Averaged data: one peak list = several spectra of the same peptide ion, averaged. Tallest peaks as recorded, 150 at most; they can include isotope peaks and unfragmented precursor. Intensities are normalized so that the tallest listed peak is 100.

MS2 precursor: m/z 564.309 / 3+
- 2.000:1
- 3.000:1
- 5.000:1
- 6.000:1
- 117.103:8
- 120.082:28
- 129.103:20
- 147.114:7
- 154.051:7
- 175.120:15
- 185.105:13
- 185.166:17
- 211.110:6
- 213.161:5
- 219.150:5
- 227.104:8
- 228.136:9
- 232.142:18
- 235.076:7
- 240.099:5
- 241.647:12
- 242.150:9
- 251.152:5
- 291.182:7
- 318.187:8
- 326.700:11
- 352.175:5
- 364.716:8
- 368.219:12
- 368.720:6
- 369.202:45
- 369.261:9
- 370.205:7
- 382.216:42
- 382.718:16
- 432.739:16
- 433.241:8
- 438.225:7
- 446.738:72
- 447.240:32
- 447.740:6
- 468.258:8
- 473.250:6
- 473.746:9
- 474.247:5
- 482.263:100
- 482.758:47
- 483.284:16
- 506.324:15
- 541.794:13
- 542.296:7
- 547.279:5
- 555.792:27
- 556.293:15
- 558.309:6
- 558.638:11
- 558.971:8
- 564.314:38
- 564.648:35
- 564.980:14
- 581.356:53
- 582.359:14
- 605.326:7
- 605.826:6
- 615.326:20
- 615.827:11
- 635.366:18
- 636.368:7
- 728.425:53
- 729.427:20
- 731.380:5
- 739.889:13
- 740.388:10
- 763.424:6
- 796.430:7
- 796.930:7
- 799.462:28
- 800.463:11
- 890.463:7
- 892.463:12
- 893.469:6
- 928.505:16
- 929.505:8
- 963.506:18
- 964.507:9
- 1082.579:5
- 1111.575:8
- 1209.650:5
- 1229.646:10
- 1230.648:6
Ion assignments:
- 120.082: F immonium
- 175.120: y1
- 185.105: y3++
- 185.166: a2
- 213.161: b2
- 232.142: y2
- 241.647: y4++
- 251.152: internal LH
- 291.182: y5++
- 318.187: b5++
- 352.175: y3-NH3
- 364.716: y6++
- 369.202: y3
- 369.261: b3
- 370.205: y3 iso1
- 382.216: b6++
- 382.718: b6++ iso1
- 438.225: b7-NH3++
- 446.738: b7++
- 447.240: b7++ iso1
- 447.740: b7++ iso2
- 473.250: b8-H2O++
- 473.746: b8-NH3++
- 474.247: b8-NH3++ iso1
- 506.324: b4
- 547.279: b9-NH3++
- 555.792: b9++
- 556.293: b9++ iso1
- 558.309: p-H2O+++
- 558.638: p-NH3+++
- 558.971: p-NH3+++ iso1
- 564.314: p+++
- 564.648: p+++ iso1
- 564.980: p+++ iso2
- 581.356: y5
- 582.359: y5 iso1
- 605.326: b10++
- 605.826: b10++ iso1
- 635.366: b5
- 636.368: b5 iso1
- 728.425: y6
- 729.427: y6 iso1
- 731.380: y12-NH3++
- 739.889: y12++
- 740.388: y12++ iso1
- 763.424: b6
- 796.430: y13++
- 796.930: y13++ iso1
- 799.462: y7
- 800.463: y7 iso1
- 892.463: b7
- 893.469: b7 iso1
- 928.505: y8
- 929.505: y8 iso1
- 963.506: b8
- 964.507: b8 iso1
- 1209.650: b10
Peptide matches:
1. VIRHEQEAFVLHGR, probability 99%
Elemental formula: C75H119N25O20 | Calculated monoisotopic mass: 1689.9063 Da | Matched intensity: 69% | Bonds covered: 13 of 13 | Protein match: DNA replication and repair protein RecF (recF, P0A7H0) | Protein positions: 60-73 | Order taken from the database: none

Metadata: This one is from Escherichia coli. Ion dissociation was performed by HCD.